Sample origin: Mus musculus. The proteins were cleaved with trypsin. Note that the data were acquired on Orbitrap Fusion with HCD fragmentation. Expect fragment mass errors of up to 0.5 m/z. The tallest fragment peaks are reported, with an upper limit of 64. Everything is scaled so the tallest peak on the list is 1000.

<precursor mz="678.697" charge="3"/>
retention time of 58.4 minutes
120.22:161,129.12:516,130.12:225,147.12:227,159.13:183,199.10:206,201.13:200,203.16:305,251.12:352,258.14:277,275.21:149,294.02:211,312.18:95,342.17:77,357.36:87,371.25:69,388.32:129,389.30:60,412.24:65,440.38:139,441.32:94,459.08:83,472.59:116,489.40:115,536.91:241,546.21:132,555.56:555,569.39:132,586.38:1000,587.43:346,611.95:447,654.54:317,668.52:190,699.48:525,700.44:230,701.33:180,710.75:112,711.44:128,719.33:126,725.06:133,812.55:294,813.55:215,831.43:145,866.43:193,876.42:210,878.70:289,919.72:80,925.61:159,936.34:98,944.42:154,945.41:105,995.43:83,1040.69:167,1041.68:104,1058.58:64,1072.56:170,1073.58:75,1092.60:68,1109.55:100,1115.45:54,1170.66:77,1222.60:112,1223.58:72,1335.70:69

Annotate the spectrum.
129.12	y_1-H2O
147.12	y_1
251.12	a_2
258.14	y_2-NH3
275.21	y_2
371.25	y_3-NH3
388.32	y_3
489.40	y_4
546.21	b_9-H2O^2+
555.56	b_9^2+
569.39	y_5-NH3
586.38	y_5
587.43	y_5 M+1
611.95	b_10^2+
668.52	b_11^2+
699.48	y_6
700.44	y_6 M+1
719.33	b_6
725.06	b_12^2+
812.55	y_7
866.43	b_7
878.70	y_15^2+
925.61	y_8
944.42	b_16^2+ or y_16^2+
1040.69	y_9
1041.68	y_9 M+1
1092.60	b_9-NH3
1109.55	b_9
1222.60	b_10
1223.58	b_10 M+1
1335.70	b_11

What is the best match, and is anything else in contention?
* FMSHSEFKDLILPTIQK, probability 99%

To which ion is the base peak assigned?
Identity of m/z 586.38: y_5 - the last 5 residues (PTIQK), charge 1+.